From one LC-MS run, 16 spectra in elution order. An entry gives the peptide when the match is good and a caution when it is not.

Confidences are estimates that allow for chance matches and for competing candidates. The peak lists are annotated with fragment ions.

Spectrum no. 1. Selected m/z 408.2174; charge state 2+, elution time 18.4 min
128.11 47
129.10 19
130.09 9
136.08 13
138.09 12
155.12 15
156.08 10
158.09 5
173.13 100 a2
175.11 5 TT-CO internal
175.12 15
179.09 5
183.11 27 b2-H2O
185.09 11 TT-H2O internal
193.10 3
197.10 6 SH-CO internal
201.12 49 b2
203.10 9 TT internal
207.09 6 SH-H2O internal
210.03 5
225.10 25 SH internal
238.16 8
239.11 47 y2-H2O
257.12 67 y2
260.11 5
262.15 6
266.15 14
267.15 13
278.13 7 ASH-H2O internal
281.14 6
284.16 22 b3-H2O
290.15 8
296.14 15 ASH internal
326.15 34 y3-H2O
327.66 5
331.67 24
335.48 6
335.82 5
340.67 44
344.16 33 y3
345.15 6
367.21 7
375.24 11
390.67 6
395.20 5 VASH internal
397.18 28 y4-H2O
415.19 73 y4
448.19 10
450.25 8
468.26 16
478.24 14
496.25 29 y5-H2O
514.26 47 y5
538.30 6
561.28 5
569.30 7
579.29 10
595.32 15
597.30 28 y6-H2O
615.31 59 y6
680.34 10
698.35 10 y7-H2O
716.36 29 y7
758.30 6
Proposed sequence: VTTVASHT (99%)
Precursor error: +2.2 ppm; Cleavage: one end was not made by the enzyme

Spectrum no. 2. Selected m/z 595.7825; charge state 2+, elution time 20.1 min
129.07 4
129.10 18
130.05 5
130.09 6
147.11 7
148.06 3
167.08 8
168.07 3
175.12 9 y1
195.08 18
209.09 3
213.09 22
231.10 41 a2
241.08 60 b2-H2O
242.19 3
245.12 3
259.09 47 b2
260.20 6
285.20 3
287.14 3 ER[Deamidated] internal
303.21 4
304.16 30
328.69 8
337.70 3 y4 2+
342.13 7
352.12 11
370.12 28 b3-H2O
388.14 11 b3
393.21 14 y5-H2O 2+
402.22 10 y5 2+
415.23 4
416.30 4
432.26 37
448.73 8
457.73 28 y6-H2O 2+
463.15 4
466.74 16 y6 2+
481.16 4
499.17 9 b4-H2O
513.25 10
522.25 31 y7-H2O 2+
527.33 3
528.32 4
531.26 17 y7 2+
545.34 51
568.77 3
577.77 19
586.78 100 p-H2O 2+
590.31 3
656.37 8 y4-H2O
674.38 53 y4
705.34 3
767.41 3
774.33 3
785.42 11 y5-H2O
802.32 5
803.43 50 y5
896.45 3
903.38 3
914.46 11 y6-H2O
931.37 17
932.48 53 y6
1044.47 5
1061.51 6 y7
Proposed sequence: EEEER[Deamidated]WRR (80%); none of these (20%)

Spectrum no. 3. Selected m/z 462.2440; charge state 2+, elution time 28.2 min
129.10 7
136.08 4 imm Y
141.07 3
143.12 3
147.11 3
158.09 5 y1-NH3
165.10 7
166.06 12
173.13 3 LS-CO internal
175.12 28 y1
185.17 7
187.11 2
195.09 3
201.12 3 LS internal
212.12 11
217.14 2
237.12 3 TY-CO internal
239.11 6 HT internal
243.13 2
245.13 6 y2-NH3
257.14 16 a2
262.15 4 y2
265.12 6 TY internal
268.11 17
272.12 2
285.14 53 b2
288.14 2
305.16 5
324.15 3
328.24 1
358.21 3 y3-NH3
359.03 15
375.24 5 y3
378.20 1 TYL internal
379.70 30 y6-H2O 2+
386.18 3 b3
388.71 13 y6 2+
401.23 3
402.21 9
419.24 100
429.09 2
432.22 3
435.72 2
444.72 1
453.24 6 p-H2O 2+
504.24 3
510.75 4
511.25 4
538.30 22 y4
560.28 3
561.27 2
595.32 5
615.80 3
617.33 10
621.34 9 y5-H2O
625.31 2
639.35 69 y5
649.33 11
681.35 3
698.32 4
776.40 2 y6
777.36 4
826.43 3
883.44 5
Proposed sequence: FHTYLSR (99%)
Precursor error: +7.9 ppm; Cleavage: one end was not made by the enzyme

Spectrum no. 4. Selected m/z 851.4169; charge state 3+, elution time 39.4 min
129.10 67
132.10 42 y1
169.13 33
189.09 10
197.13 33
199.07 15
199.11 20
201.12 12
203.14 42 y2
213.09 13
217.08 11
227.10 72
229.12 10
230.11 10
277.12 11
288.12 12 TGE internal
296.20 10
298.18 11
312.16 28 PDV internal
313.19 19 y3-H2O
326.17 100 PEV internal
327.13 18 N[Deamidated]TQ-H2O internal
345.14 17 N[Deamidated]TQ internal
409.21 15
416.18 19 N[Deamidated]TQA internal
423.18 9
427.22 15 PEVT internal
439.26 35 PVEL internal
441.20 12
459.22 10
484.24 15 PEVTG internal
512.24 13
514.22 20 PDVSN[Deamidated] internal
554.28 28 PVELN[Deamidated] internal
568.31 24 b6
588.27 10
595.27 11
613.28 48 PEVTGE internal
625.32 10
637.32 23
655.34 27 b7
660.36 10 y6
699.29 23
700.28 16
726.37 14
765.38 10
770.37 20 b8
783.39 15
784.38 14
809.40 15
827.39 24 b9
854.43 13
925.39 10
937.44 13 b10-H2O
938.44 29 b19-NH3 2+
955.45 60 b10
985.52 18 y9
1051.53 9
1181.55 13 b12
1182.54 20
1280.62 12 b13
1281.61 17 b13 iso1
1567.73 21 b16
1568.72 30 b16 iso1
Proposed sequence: GAKPDVSN[Deamidated]GQPEVTGEPVELN[Deamidated]TQAL (80%); GAKPDVSN[Deamidated]GQPEVTGEPVELNTQ[Deamidated]AL (10%)
Too few site-determining ions to place the modification firmly.

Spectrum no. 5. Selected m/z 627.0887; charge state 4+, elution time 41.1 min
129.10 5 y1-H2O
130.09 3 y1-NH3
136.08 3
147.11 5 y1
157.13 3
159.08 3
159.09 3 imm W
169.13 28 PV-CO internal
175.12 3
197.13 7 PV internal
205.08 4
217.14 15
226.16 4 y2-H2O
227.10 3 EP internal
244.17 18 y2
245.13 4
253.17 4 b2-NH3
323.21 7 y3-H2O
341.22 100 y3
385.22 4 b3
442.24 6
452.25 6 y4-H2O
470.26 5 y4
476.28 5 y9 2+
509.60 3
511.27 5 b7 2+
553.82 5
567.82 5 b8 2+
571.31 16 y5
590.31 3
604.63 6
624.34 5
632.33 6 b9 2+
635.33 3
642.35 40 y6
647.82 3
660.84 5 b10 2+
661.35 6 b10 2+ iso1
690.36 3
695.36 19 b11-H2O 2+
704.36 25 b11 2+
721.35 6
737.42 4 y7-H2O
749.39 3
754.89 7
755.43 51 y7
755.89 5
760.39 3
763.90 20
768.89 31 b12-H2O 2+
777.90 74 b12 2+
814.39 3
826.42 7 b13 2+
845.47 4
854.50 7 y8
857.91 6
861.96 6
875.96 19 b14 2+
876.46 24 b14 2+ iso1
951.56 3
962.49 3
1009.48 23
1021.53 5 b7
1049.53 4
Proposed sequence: LRDKQWH[Carbamidomethyl]LEGSFPVLATEPPK (45%); LRD[Carbamidomethyl]KQWHLEGSFPVLATEPPK (15%); LRDK[Carbamidomethyl]QWHLEGSFPVLATEPPK (5%); [Carbamidomethyl]-LRDKQWHLEGSFPVLATEPPK (5%); none of these (30%)
Too few site-determining ions to place the modification firmly.

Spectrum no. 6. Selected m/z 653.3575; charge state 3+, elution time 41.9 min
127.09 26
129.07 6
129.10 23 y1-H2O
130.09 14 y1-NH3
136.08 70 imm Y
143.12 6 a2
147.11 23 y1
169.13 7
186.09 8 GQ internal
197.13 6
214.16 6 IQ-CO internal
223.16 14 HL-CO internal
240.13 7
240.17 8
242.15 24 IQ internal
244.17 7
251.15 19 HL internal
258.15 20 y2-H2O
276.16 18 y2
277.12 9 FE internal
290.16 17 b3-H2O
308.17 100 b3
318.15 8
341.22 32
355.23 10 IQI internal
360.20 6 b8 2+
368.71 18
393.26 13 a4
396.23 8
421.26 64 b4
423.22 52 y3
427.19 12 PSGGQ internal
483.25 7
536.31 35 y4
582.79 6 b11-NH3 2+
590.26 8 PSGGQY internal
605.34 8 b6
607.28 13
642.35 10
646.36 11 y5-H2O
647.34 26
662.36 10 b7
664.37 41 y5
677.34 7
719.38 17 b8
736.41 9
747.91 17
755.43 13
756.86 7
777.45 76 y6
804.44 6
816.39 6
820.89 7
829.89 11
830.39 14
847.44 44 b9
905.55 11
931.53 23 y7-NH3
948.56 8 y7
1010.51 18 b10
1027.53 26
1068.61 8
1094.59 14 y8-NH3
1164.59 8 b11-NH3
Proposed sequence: AVHLPSGGQYK[Carbamyl]IQIFEK (90%)
Precursor error: +4.3 ppm

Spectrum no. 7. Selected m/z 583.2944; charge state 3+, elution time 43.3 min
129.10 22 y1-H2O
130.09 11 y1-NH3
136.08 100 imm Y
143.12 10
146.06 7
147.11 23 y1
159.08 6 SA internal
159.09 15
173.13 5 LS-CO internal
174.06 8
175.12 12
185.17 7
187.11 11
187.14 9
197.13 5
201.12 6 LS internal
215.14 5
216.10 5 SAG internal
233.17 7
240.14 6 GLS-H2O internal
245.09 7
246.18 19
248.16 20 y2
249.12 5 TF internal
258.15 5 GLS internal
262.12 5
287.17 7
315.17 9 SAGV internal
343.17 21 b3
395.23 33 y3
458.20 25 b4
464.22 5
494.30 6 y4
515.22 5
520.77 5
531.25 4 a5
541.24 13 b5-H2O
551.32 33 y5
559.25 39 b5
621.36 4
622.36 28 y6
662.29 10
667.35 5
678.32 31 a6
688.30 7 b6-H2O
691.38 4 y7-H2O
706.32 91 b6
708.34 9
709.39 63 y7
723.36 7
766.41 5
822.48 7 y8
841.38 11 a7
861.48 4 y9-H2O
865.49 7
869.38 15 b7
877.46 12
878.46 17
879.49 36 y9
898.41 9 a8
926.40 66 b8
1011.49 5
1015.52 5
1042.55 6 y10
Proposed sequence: RAN[Deamidated]N[Deamidated]TFYGLSAGVFTK (98%)
Precursor error: +2.1 ppm

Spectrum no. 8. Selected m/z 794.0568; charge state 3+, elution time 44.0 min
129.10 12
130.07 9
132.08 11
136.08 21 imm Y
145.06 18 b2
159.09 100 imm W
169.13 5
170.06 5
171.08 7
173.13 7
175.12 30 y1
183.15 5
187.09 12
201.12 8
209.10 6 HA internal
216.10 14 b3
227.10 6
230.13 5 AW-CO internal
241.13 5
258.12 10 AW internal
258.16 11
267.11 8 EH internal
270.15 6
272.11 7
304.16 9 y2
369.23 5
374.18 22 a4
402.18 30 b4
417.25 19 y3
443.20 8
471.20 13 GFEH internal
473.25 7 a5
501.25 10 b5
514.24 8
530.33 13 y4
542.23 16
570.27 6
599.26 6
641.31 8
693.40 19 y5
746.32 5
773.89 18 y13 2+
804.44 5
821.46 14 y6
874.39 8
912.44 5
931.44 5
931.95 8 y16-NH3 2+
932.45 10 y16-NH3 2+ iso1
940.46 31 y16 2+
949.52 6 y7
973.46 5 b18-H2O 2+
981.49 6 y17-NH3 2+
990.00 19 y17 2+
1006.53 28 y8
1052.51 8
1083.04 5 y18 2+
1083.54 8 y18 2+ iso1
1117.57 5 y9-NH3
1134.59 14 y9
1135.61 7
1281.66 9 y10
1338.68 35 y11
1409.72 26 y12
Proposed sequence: SGAWVGFEHAGFQGQQYILER (99%)
Precursor error: +3.8 ppm; Cleavage: one end was not made by the enzyme

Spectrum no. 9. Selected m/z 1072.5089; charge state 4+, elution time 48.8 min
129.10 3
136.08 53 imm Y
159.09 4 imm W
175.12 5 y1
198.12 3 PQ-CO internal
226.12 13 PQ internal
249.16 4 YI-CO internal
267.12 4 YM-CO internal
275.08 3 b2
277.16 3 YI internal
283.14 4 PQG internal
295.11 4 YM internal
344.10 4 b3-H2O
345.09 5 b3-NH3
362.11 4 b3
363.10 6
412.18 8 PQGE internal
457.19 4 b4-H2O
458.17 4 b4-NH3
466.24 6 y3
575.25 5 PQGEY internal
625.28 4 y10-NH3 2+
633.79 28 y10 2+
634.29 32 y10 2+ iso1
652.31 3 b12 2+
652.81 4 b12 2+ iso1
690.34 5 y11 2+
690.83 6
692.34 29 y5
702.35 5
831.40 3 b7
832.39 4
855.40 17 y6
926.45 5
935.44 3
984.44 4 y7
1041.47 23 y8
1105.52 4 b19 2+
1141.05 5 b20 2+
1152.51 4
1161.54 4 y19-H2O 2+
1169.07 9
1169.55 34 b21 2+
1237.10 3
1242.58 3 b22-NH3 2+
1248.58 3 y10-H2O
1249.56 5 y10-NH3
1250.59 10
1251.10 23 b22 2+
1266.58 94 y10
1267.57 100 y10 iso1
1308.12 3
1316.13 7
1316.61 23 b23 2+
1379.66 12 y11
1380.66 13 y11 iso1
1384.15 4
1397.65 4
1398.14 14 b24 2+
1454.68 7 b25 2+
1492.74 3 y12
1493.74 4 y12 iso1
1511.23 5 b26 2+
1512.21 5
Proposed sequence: C[Carbamidomethyl]NSIKVEGGTWAVYERPN[Deamidated]FAGYMYILPQGEYPEYQR (70%); none of these (30%)

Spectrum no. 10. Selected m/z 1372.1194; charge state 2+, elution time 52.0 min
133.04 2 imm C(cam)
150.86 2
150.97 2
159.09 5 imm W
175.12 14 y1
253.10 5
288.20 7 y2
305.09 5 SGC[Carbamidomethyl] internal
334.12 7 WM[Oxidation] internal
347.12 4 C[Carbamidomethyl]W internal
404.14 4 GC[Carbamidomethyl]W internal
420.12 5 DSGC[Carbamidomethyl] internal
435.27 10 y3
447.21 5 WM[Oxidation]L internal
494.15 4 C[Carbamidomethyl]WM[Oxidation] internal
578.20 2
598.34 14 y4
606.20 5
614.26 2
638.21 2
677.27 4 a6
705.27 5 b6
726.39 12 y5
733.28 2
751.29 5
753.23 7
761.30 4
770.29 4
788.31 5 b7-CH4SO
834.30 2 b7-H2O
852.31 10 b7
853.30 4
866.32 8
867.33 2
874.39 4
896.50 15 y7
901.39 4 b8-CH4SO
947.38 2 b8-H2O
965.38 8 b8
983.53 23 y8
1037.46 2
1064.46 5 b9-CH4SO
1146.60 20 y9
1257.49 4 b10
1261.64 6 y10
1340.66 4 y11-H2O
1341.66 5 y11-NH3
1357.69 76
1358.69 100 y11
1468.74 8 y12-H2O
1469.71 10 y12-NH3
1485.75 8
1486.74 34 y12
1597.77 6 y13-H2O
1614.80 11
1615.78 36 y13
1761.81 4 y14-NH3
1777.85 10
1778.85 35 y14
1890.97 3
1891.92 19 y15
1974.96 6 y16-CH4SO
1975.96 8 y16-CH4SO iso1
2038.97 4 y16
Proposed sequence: VDSGC[Carbamidomethyl]WM[Oxidation]LYEQPN[Deamidated]YSGLQYFLR (95%)
Precursor error: +5.4 ppm

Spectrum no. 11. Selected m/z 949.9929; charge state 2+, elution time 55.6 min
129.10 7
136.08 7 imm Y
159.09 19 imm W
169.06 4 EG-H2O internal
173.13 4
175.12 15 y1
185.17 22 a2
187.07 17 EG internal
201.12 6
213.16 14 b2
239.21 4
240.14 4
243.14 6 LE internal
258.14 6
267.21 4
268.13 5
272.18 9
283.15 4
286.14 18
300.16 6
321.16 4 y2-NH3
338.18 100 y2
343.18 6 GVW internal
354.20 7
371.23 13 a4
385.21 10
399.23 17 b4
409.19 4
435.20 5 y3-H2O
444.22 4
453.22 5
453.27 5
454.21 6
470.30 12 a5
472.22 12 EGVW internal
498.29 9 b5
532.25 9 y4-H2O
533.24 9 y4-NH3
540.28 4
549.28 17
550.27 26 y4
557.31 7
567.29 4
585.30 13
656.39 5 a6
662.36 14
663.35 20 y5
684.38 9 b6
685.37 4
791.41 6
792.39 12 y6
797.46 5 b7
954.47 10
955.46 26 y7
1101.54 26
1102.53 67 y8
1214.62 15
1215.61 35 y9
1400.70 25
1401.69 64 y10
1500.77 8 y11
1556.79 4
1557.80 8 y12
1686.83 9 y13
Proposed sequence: VLEGVWIFYELPN[Deamidated]YR (99%)
Precursor error: +5.2 ppm

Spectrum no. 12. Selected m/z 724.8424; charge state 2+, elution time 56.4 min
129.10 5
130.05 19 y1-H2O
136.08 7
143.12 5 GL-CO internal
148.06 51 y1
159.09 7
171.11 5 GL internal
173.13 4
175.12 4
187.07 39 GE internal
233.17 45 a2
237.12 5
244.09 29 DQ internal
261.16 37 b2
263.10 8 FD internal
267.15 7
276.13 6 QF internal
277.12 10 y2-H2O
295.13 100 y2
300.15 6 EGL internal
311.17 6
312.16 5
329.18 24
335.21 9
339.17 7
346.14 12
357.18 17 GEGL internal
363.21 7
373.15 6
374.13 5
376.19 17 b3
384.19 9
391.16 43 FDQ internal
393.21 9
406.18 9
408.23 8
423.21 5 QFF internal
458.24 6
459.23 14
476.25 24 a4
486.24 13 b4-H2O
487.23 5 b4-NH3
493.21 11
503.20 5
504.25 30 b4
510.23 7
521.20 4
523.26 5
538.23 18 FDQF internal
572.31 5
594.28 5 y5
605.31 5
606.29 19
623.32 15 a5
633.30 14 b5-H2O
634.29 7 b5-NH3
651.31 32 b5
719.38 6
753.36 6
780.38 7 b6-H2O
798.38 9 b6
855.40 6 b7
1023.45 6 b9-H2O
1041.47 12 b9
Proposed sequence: LFDQFFGEGLFE (99%)
Precursor error: +2.9 ppm; Cleavage: one end was not made by the enzyme

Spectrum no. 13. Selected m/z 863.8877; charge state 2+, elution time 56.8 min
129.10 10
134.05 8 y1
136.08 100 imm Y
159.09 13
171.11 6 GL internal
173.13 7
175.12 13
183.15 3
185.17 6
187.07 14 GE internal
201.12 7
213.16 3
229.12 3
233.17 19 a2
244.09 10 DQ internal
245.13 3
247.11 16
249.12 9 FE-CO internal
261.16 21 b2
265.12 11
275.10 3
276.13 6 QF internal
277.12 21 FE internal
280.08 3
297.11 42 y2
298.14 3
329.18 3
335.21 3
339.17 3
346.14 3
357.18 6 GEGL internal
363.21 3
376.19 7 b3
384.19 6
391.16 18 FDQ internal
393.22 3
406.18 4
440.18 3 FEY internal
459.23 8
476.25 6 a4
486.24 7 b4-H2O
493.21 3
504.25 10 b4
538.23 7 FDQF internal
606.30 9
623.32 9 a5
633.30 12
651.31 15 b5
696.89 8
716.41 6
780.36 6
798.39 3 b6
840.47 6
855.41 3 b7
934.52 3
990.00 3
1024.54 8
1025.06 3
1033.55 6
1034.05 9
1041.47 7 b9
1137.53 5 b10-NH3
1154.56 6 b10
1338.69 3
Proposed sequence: LFDQFFGEGLFEYD (99%)
Precursor error: +2.7 ppm; Cleavage: one end was not made by the enzyme

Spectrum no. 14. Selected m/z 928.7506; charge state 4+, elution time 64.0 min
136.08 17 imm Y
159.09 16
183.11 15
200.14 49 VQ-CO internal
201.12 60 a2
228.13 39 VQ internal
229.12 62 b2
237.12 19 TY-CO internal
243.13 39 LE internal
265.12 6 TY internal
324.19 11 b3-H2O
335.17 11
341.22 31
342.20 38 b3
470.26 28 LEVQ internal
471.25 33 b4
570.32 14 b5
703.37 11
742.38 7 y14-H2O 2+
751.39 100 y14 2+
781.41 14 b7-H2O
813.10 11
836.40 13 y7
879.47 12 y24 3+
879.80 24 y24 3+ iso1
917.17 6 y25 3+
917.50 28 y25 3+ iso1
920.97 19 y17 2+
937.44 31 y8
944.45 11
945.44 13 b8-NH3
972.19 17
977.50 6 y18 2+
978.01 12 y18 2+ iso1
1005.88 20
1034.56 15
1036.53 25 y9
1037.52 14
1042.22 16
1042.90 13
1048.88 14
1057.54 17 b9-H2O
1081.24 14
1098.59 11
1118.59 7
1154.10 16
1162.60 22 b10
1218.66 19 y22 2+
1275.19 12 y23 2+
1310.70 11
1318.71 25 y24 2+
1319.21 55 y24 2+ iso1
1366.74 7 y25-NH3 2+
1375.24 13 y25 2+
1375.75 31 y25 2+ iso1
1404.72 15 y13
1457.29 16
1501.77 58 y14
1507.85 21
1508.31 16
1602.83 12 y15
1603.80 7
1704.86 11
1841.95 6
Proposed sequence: N[Deamidated]LLEVQTYISILQQIIHTTPPASIVTSGMREEK isolated at M+1 (80%); NLLEVQTYISILQQ[Deamidated]IIHTTPPASIVTSGMREEK isolated at M+1 (10%)

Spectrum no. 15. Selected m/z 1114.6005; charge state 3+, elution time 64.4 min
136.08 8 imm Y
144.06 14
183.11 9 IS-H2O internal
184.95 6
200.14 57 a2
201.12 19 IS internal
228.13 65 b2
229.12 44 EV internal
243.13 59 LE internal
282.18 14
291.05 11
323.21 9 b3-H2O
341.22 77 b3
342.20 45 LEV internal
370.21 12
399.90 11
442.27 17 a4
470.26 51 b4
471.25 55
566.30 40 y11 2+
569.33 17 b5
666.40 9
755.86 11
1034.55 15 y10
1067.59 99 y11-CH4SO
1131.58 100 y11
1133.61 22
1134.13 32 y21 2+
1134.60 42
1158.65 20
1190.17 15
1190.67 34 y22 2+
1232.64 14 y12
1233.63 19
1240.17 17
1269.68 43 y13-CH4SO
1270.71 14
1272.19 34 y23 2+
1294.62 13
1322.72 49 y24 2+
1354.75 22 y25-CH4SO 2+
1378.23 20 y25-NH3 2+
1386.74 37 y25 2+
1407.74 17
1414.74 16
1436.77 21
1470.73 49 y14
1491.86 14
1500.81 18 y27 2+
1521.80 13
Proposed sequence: NLLEVQTYISILQ[Deamidated]QIIHTTPPASIVTSGM[Oxidation]R isolated at M+1 (85%); none of these (15%)

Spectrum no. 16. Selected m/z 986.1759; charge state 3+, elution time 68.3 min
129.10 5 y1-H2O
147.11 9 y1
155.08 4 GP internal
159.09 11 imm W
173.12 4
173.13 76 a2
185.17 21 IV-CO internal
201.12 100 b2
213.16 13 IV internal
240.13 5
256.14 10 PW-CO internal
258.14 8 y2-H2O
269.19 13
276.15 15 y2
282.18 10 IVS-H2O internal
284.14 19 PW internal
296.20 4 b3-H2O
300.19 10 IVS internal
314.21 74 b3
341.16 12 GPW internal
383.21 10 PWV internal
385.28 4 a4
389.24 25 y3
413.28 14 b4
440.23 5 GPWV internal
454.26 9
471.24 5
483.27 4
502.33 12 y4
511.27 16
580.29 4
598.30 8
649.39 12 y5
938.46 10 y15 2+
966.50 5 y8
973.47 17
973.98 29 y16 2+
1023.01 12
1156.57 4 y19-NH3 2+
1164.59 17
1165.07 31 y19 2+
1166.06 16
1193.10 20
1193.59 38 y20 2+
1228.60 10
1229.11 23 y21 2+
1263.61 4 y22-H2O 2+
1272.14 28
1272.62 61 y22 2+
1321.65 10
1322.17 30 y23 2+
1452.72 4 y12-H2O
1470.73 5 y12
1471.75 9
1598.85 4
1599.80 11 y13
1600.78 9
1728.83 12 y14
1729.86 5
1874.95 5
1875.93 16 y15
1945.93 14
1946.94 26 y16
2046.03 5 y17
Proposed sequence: SIIVSAGPWVAFEQ[Deamidated]SNFRGEMFILEK (65%); SIIVSAGPWVAFEQSN[Deamidated]FRGEMFILEK (30%)
Too few site-determining ions to place the modification firmly.

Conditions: This sample is of Homo sapiens origin. Sample details: material: lens fiber cells; extract: urea-insoluble fraction; lens region: outer nucleus. Peptides were produced with trypsin as the protease. MS instrument: Q Exactive | fragmentation: HCD.